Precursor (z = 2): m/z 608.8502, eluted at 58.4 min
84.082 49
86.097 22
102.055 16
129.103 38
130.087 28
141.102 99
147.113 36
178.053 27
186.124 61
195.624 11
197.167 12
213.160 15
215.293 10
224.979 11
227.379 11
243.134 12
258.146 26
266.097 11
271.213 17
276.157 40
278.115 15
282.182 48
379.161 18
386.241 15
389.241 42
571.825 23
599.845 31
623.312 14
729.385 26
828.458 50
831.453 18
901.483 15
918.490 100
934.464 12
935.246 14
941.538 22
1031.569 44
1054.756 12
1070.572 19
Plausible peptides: {"K[Carbamidomethyl]LSGTNAVLEK": "65%", "[Carbamidomethyl]-KLSGTNAVLEK": "25%"}
Protein: RNA polymerase-associated protein RTF1 (RTF1, P53064); Residues: 391-401; Taxon: Saccharomyces cerevisiae; Measured neutral mass: 1215.686 Da
Peak assignments (best match): 918.490 [y9], 828.458 [b8], 84.082 [K-NH3 immonium], 282.182 [b2-NH3], 1031.569 [y10], 389.241 [y3], 276.157 [y2], 129.103 [y1-H2O], 147.113 [y1], 599.845 [parent-H2O²⁺], 130.087 [y1-NH3], 258.146 [y2-H2O], 729.385 [b7], 941.538 [b9], 86.097 [L/I immonium], 1070.572 [b10], 831.453 [y8], 271.213 [a2], 102.055 [E immonium], 386.241 [b3], 213.160 [internal-VL], 243.134 [internal-LE]

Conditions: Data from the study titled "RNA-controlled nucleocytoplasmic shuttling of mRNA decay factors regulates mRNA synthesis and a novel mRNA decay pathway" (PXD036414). organism=Saccharomyces cerevisiae. Conditions of this sample: treatment: anti-FLAG pull-down (bait Xrn1-FLAG); extract: SDS-PAGE in-gel tryptic digest. For digestion, trypsin was used. Instrument and fragmentation method: Q Exactive, HCD.